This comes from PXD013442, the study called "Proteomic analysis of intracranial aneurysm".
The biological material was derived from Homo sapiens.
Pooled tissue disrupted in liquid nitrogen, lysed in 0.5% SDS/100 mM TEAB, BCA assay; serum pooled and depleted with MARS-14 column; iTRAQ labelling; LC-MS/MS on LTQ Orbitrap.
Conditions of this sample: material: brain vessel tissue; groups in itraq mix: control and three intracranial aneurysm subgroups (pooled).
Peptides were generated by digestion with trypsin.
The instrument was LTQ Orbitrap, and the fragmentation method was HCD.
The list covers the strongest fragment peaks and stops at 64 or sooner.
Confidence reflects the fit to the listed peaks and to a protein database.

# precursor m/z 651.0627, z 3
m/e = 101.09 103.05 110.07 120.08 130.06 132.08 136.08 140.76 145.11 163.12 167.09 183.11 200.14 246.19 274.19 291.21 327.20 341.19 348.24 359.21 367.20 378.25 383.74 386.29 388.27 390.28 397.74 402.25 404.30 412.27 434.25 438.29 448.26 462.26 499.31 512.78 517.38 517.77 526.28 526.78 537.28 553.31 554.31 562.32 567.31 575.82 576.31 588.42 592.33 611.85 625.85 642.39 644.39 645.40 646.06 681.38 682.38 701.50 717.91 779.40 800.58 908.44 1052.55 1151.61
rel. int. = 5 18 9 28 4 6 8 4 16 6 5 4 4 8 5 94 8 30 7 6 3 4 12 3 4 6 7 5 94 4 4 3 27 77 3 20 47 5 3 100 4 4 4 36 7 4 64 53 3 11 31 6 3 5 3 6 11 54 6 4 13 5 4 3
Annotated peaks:
110.07: imm H
145.11: cleaved tag
274.19: y1-NH3
291.21: y1
341.19: b5²⁺
386.29: y2-H2O
397.74: b6²⁺
404.30: y2
412.27: b3-H2O
462.26: b7²⁺
517.38: y3
517.77: b8-H2O²⁺
526.78: b8²⁺
567.31: b9-H2O²⁺
576.31: b9²⁺
588.42: y4
625.85: b10²⁺
681.38: b5
682.38: b11²⁺
701.50: y5
717.91: b12²⁺
800.58: y6
1052.55: b8
1151.61: b9
Potential peptides:
  [+144.1021]-ALTGH[+57.0215]LEEVVLALLK[+144.1021] (prob. 70%)
Neutral mass: 1950.166 Da